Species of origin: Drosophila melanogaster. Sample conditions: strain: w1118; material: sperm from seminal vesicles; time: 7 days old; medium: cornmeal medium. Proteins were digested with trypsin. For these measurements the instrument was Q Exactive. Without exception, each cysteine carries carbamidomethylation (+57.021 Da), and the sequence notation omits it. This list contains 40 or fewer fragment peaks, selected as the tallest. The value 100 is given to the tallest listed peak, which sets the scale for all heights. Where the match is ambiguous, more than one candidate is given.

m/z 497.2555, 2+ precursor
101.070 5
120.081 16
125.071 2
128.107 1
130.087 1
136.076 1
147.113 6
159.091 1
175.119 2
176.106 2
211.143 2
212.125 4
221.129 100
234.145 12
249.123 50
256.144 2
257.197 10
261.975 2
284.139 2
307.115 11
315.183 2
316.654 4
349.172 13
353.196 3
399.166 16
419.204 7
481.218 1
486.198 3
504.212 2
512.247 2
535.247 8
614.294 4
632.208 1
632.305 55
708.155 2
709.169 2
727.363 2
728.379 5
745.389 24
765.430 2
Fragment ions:
147.113 → y1+
234.145 → y2+
349.172 → y3+
535.247 → y4+
632.305 → y5+
316.654 → y5++
745.389 → y6+
249.123 → b2+
130.087 → y1-NH3+
614.294 → y5-H2O+
221.129 → a2+
211.143 → internal LP
256.144 → internal PW-CO
284.139 → internal PW
399.166 → internal PWD
486.198 → internal PWDS
512.247 → internal LPWD
120.081 → imm F
159.091 → imm W
Hits:
* TFLPWDSK (confidence 99%)
Modifications: none
Calculated mass: 992.4967 Da
Mass error: -0.3 ppm
Cleavages seen: 6 of 7
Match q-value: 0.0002
Neutral mass: 992.496 Da